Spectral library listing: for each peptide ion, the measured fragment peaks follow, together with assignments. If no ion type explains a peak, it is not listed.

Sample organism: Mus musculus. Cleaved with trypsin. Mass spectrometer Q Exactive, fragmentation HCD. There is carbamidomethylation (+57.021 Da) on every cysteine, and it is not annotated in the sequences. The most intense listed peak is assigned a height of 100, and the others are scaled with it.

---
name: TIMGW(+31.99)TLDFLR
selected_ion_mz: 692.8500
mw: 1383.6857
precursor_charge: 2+
mz: [104.053,120.081,187.144,215.139,435.269,764.428,965.470,982.493,1039.510,1170.565]
ab: [7,11,100,33,16,8,14,11,26,42]
ion: ["immonium M","immonium F","a2","b2","y3","y6","y7-NH3","y7","y8","y9"]
Match confidence: 90%